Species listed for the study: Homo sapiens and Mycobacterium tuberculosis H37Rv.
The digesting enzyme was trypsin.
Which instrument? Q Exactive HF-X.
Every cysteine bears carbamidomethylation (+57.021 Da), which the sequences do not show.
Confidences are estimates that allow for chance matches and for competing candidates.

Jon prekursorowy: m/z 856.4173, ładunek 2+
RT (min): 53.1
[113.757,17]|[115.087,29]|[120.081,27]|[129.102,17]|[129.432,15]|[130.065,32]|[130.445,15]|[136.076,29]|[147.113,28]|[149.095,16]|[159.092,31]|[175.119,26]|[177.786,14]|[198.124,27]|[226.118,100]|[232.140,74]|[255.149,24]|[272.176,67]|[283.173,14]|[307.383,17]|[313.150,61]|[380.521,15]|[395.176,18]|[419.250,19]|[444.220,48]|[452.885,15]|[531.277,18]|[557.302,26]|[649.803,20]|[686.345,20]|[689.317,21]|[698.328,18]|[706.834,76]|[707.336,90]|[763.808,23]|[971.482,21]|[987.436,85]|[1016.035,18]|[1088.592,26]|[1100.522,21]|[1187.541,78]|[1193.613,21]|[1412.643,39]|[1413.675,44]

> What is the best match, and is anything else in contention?
1. WLPQSLGEDELPDGR - 99%

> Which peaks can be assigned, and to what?
159.092: imm(W), 175.119: y1, 198.124: internal PQ-CO, 226.118: internal PQ, 232.140: y2, 272.176: a2, 313.150: internal PQS, 444.220: y4, 557.302: y5, 649.803: y12-NH3++, 686.345: y6, 698.328: y13-NH3++, 706.834: y13++, 707.336: y13++ M+1, 987.436: y9, 1100.522: y10, 1187.541: y11

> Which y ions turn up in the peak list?
y1, y2, y4, y5, y6, y9, y10, y11 and y13.